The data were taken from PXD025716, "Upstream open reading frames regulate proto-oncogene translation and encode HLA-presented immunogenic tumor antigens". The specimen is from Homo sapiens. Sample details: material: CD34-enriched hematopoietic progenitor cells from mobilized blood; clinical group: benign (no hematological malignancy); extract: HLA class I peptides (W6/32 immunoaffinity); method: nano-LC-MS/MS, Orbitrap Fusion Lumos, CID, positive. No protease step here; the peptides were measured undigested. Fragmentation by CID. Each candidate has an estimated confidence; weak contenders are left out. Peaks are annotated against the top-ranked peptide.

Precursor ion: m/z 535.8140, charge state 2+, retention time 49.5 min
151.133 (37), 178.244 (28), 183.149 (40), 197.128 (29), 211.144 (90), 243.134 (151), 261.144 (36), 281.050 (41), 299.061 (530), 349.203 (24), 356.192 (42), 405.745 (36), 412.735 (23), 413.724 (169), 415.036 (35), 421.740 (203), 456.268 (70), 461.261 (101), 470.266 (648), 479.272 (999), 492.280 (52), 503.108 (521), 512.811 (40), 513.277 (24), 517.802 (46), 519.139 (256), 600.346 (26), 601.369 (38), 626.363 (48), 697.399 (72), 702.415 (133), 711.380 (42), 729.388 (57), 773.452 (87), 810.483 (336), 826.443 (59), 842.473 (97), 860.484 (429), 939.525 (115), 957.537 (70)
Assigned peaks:
261.144 → y2
601.369 → y5
702.415 → y6
773.452 → y7
860.484 → y8
957.537 → y9
479.272 → y9^2
211.144 → b2
626.363 → b6
697.399 → b7
349.203 → b7^2
810.483 → b8
405.745 → b8^2
939.525 → b9
243.134 → y2-H2O
842.473 → y8-H2O
421.740 → y8-H2O^2
461.261 → b9-H2O^2
183.149 → a2
513.277 → internal-PSATR
Sequences that fit:
#1 LPSATRALEL (0.99)
PTMs: none; Chemical formula: C47H83N13O15; Theoretical neutral mass: 1069.6132 Da; Matched intensity: 53%; Bonds covered: 9 of 9; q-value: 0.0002; Precursor neutral mass: 1069.613 Da